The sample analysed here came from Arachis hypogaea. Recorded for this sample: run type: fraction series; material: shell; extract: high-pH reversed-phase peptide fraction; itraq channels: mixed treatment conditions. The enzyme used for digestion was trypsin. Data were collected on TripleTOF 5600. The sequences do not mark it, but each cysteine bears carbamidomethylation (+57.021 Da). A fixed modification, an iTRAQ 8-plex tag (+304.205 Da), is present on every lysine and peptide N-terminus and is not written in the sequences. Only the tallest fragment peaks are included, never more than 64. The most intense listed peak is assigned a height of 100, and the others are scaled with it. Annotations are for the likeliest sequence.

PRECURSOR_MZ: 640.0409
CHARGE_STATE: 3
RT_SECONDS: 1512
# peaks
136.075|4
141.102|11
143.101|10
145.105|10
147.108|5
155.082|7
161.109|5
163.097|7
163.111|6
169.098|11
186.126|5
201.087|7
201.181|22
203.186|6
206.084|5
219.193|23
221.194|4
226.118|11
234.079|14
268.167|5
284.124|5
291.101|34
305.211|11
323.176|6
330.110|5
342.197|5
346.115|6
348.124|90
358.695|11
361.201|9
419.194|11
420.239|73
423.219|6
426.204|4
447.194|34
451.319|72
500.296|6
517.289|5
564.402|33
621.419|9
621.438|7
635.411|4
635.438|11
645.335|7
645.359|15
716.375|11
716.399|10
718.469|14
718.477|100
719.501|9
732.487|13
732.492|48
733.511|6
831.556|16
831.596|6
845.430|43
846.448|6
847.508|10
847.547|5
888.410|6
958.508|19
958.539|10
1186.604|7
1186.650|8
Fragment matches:
internal DPA	284.124
intact tag	305.211
b1	420.239
y1	451.319
y11+++	500.296
b2	517.289
y2	564.402
y3	635.438
b3	645.359
b4	716.399
y4	732.492
b5	845.430
y5	847.508
b6	958.508
b8	1186.604
Potential peptides:
#1 DPQAELIDPAIK [low]
#2 DPQAELLDPALK [low]
Measured neutral mass: 1917.101 Da